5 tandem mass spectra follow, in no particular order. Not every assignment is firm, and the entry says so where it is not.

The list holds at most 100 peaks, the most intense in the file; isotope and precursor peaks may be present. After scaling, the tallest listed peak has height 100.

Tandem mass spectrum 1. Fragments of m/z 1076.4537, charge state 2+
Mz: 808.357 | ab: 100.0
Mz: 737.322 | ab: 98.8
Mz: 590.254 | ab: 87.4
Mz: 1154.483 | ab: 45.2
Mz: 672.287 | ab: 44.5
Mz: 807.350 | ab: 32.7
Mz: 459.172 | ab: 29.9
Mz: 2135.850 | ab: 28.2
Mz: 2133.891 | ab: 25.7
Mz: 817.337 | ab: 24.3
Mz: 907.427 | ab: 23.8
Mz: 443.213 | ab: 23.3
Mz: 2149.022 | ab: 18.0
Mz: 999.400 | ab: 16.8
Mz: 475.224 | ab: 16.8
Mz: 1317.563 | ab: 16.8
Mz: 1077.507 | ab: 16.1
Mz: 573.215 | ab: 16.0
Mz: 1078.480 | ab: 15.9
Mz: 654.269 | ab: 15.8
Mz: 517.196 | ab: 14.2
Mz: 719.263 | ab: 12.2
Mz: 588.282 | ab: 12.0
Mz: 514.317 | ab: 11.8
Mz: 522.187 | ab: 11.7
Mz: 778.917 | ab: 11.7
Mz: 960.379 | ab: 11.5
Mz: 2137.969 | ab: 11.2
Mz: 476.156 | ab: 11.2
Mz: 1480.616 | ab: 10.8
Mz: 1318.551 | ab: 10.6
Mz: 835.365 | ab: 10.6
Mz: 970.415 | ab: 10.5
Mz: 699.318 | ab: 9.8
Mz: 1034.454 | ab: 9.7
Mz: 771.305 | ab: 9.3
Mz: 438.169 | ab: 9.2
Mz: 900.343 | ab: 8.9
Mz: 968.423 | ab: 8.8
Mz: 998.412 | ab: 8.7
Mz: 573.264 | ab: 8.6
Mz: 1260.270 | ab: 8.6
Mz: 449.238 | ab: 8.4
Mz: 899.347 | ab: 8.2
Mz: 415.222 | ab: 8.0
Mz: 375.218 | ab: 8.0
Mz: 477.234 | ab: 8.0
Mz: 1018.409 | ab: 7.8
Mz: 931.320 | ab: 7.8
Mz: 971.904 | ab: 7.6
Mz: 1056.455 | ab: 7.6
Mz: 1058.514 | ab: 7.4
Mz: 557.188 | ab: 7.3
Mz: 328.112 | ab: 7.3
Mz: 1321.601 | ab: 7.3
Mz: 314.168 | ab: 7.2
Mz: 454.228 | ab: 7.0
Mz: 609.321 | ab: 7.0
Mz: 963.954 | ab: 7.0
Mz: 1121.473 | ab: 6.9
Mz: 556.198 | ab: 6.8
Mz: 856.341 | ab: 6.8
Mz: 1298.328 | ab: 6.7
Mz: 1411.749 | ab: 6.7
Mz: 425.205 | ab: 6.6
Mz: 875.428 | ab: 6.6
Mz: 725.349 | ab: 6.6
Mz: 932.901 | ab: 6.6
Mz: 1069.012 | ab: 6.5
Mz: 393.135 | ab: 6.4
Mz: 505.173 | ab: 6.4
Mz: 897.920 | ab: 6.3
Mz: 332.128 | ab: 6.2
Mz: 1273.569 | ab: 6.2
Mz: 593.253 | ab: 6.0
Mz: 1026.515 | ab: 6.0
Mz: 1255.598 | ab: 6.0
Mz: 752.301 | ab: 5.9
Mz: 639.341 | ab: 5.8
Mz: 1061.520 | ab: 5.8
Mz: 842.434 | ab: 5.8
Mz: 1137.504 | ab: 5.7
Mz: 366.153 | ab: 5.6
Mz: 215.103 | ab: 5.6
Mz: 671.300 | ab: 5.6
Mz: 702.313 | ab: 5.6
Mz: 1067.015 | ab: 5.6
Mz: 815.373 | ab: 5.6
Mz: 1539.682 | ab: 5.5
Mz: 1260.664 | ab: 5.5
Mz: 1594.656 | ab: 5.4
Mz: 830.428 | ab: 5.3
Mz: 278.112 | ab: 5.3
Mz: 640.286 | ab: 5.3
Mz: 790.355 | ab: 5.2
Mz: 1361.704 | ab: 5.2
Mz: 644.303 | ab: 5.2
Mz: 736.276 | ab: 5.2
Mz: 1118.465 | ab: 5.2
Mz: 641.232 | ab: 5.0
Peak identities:
215.103	b2
278.112	GGY internal
314.168	b3
425.205	b4-H2O
443.213	b4
459.172	DVED internal
475.224	y4
590.254	y5
654.269	b7-H2O
672.287	b7
737.322	y6
790.355	y7-H2O
808.357	y7
817.337	b8-H2O
907.427	y8
970.415	a9
998.412	b9
1018.409	y18-NH3 2+
1154.483	y10
1317.563	y11
1480.616	y12
1594.656	y14
ID: VDVEDGGYYSC[Carbamidomethyl]VAFN[Deamidated]GQDR - confident, 99%
Protein match: Papilin (Papln, Q9EPX2); Protein positions: 1102-1120; Species: Mus musculus; Precursor neutral mass: 2150.893 Da

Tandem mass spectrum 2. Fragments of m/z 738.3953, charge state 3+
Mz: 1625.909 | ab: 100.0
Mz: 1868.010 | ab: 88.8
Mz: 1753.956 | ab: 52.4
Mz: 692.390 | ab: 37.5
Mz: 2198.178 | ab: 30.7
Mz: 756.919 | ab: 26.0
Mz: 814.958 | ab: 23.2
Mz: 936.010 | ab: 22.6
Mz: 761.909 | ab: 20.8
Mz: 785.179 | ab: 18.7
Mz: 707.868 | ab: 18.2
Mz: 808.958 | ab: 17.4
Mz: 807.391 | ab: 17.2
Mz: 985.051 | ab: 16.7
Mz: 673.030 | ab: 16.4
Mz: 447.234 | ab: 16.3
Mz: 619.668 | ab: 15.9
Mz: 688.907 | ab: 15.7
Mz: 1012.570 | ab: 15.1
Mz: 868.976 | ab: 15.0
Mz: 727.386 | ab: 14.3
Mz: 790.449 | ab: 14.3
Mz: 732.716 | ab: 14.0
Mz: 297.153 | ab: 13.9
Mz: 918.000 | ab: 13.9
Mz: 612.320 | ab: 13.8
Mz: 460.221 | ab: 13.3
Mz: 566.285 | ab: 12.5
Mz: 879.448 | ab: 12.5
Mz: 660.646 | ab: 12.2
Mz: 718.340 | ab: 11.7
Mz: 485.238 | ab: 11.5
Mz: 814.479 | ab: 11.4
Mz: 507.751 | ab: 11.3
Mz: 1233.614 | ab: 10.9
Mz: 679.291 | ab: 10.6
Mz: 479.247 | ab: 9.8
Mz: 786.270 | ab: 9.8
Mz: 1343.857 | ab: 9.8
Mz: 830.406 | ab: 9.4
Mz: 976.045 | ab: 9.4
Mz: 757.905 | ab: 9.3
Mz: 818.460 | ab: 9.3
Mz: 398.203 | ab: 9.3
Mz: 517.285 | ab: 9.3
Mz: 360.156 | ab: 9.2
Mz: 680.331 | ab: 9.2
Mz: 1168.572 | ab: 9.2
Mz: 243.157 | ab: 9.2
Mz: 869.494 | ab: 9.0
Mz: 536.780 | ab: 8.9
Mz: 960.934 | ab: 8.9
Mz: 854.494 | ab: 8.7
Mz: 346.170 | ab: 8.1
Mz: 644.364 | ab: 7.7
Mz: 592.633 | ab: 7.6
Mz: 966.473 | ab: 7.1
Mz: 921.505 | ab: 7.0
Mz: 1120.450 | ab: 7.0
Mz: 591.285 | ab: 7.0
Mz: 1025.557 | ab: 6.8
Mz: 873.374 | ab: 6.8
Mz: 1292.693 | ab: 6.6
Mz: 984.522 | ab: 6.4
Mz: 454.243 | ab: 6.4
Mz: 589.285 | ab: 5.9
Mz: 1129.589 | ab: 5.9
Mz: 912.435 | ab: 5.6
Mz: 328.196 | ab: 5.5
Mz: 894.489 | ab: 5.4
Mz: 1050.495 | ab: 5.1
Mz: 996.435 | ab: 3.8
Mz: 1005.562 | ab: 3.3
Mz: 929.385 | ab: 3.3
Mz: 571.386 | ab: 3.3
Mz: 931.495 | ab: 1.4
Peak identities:
328.196	y3-NH3
346.170	b3
460.221	b4
485.238	NQLE internal
644.364	y6
680.331	b11 2+
692.390	y12 2+
732.716	parent-NH3 3+
756.919	y13 2+
830.406	b7
854.494	y8
868.976	y15-NH3 2+
1012.570	y18 2+
1625.909	y14
1753.956	y15
1868.010	y16
ID: [Delta:H(2)C(2)]-YGVNQLEEMLRPLVEAGLR - doubtful, 25%; else other - leaning, 75%
Precursor neutral mass: 2212.164 Da

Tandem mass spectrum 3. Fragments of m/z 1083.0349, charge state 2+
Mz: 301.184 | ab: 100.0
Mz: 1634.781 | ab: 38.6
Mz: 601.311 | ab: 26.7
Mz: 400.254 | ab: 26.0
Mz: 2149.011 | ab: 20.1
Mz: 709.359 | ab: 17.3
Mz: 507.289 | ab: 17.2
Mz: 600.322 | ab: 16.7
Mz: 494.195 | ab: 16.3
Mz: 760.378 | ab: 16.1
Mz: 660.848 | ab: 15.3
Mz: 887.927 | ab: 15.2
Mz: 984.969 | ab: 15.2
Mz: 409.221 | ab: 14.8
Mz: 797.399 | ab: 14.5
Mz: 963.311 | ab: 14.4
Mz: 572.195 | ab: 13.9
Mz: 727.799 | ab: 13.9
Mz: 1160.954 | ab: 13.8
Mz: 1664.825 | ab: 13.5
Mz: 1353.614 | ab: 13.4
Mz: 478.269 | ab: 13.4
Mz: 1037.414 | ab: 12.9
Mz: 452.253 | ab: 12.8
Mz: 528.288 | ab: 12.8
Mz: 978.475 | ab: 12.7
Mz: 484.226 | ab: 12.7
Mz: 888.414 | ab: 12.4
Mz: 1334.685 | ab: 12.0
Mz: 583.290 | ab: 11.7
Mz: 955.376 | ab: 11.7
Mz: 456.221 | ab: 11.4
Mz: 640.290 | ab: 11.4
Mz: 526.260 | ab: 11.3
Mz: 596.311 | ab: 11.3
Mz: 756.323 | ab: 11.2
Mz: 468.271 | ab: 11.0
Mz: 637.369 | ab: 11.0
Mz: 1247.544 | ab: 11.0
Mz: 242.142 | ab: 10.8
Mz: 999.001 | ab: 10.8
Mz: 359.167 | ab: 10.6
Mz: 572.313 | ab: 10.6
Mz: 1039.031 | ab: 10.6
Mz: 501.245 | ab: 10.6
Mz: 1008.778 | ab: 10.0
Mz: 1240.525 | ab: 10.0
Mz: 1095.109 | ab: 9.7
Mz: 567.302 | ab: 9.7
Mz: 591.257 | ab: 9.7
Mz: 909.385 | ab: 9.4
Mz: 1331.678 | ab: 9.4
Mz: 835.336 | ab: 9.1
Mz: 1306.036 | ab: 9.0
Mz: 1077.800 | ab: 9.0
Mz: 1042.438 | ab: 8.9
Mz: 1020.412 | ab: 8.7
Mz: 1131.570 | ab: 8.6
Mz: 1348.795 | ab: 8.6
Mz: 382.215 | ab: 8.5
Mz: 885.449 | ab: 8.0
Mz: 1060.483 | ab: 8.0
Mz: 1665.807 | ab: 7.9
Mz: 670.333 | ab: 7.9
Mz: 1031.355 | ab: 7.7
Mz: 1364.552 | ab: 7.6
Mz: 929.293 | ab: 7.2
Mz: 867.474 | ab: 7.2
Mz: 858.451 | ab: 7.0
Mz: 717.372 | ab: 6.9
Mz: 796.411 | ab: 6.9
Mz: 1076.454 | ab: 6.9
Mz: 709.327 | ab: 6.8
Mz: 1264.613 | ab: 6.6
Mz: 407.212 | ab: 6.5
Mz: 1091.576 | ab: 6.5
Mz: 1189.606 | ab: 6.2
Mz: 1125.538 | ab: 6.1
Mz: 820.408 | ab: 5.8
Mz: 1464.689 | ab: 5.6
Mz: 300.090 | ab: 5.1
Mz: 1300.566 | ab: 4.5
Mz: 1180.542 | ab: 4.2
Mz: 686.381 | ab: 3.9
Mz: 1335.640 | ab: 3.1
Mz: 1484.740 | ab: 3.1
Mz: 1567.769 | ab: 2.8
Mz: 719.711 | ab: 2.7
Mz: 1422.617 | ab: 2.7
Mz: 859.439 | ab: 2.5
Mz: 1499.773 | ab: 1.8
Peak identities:
301.184	y3
400.254	y4
484.226	b5-NH3
501.245	b5
583.290	b6-NH3
600.322	b6
670.333	b7-NH3
717.372	y6
797.399	b8-H2O
887.927	y16-H2O 2+
888.414	y16-NH3 2+
978.475	b9
1634.781	b15
1664.825	y15
ID: LGAMQVSQYGDLANWMVPGK - leaning, 75%; else other - doubtful, 25%
Precursor neutral mass: 2164.055 Da

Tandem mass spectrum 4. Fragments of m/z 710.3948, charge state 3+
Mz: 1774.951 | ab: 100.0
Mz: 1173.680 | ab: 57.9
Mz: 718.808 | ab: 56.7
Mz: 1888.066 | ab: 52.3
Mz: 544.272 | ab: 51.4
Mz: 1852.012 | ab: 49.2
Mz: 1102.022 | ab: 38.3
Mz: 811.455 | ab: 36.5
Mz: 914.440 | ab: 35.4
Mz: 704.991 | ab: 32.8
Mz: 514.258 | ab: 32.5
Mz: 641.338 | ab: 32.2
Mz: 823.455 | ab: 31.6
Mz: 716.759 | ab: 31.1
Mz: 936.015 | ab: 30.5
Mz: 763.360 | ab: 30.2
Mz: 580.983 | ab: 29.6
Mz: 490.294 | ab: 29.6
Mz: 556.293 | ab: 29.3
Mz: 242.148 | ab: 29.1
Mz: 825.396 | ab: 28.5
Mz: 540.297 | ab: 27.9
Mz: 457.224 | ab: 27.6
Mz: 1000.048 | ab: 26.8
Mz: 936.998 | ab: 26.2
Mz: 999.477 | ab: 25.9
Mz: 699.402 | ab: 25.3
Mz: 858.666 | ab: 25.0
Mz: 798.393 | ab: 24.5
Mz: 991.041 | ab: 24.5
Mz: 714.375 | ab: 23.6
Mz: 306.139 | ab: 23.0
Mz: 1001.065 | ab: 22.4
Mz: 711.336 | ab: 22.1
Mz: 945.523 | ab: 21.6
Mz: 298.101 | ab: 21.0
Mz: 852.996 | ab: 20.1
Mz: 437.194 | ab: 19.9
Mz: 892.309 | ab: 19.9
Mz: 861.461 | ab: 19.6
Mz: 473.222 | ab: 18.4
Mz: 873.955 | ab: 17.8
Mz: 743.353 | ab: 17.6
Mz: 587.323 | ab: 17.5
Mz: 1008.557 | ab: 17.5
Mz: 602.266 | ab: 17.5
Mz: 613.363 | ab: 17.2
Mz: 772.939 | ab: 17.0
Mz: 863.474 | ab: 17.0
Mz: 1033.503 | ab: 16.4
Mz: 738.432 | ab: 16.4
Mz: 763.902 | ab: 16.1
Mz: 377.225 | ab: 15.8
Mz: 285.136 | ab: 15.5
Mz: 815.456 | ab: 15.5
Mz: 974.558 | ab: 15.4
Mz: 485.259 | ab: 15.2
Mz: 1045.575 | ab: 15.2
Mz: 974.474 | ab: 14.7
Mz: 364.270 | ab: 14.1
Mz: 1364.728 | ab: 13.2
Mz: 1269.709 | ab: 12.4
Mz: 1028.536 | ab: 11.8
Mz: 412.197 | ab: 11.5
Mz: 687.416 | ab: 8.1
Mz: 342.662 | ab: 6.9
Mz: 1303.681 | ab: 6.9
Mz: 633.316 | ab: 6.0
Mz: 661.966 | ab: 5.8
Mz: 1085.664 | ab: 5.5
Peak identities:
242.148	b2
377.225	y3
473.222	LETE internal
485.259	EELL internal
699.402	y12-H2O 2+
714.375	b6
763.902	b13 2+
772.939	y13 2+
823.455	y14 2+
861.461	y7
936.015	y16-NH3 2+
1000.048	y17-NH3 2+
1008.557	y17 2+
1173.680	y10
1774.951	y15
1852.012	b16
1888.066	y16
ID: LQLETEIEALKEELLVMK - leaning, 75%; else other - doubtful, 25%
Precursor neutral mass: 2128.163 Da

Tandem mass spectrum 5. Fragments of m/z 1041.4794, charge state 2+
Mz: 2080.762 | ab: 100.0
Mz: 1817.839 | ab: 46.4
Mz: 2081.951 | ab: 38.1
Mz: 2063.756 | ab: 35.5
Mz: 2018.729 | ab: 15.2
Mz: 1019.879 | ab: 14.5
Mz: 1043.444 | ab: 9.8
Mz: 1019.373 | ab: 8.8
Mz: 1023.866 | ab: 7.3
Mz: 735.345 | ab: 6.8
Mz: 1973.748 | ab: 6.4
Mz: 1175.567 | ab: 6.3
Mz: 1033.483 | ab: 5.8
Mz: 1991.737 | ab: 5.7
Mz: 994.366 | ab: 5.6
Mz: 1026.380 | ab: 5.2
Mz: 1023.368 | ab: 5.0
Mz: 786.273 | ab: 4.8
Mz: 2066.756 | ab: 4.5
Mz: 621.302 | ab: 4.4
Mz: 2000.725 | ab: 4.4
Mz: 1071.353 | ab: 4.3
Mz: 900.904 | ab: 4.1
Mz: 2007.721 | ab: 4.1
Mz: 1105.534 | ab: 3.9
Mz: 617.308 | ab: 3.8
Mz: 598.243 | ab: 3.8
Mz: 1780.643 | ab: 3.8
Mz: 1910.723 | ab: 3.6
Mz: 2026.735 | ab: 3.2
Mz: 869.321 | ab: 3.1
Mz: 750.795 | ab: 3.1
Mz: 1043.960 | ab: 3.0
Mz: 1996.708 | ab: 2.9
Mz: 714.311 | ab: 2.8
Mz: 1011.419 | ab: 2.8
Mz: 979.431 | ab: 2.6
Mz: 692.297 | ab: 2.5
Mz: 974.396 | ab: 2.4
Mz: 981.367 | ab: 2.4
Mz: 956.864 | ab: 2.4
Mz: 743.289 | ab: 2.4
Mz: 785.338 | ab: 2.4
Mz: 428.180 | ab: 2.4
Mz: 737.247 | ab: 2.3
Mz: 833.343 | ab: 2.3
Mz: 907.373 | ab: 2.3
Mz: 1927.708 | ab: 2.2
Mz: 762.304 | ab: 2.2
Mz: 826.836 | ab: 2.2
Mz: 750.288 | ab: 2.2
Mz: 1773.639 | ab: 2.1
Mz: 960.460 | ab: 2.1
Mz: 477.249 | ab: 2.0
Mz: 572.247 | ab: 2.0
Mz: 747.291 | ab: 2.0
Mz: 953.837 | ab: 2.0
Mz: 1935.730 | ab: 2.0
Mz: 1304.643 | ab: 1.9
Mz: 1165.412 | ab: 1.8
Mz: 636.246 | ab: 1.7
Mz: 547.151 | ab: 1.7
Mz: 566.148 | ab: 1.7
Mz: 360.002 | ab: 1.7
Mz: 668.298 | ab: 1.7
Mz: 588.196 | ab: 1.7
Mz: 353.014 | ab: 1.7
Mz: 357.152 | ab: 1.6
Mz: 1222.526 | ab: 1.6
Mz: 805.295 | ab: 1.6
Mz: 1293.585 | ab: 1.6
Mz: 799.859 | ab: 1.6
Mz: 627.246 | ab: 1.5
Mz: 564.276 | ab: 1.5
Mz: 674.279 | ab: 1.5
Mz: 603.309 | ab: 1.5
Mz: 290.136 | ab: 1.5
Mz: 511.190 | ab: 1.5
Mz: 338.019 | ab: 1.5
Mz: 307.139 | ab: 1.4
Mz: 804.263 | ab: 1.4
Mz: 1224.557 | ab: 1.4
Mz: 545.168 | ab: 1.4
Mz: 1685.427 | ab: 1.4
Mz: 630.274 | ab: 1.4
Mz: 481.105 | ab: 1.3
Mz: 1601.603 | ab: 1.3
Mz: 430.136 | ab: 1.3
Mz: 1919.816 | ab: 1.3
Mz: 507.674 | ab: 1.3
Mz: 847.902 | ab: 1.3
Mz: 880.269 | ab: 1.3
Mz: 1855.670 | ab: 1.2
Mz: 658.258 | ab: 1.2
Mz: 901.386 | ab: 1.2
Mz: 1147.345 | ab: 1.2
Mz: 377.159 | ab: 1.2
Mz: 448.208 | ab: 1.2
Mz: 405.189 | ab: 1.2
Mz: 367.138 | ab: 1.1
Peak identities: nothing assigned
ID: unassigned
Precursor neutral mass: 2080.944 Da

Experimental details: Sample: Mus musculus. The study asks how loss of the transmembrane protein TMEM232 causes immotile, malformed sperm and male infertility in mice. Sperm from caudal epididymides of three Tmem232 knockout and three wild-type adult mice were compared by TMT-labelled quantitative proteomics. The proteins had been digested by trypsin. Instrument | timsTOF Pro. Multiply charged fragments may be listed at their singly charged m/z, since the data were charge-deconvoluted.